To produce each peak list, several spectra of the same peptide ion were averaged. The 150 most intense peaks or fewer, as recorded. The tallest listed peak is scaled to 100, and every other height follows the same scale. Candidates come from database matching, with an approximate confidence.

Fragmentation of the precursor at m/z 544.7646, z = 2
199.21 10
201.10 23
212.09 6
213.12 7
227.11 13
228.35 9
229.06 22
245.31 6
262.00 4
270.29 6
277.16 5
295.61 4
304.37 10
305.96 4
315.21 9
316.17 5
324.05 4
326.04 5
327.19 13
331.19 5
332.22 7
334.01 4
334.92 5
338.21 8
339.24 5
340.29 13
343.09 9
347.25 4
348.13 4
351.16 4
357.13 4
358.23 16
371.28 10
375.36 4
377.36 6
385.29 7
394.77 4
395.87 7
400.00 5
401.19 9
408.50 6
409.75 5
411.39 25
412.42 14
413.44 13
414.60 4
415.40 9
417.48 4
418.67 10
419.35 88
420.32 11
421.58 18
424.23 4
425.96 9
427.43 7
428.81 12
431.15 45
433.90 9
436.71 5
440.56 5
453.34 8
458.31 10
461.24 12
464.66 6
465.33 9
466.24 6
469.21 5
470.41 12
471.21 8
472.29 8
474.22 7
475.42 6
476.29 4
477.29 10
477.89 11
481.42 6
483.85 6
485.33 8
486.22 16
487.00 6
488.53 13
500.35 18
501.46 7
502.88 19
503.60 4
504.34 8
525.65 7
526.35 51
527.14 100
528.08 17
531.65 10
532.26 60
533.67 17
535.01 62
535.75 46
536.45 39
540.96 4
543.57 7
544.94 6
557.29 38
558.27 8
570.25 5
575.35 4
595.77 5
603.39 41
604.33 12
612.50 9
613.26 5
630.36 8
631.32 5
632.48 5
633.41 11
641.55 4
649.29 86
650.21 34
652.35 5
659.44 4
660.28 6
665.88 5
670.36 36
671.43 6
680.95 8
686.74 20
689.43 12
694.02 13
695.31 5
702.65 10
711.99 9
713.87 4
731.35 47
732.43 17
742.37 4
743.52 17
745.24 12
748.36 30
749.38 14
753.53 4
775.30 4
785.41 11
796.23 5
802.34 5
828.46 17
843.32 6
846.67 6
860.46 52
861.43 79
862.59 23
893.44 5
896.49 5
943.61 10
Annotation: 201.10 a(2) | 229.06 b(2) | 358.23 b(3) | 401.19 y(3)-H2O | 419.35 y(3) | 420.32 y(3) iso1 | 469.21 b(4)-NH3 | 486.22 b(4) | 532.26 y(4) | 535.75 prec-H2O²⁺ | 557.29 b(5) | 558.27 b(5) iso1 | 603.39 y(5) | 604.33 y(5) iso1 | 652.35 b(6)-H2O | 670.36 b(6) | 671.43 b(6) iso1 | 731.35 y(6) | 732.43 y(6) iso1 | 785.41 b(7) | 860.46 y(7) | 896.49 b(8)-H2O
Proposed peptide: DLEQALDER
Confidence: 0.99
Mods: none
Chemical formula: C44H73N13O19
Share of listed intensity explained: 28%
Residues the ladder does not order: D1-L2, E8-R9

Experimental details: Organism(s): Plasmodium falciparum. The peptide ions were fragmented by CID. Fragment m/z values are accurate only to about 0.5.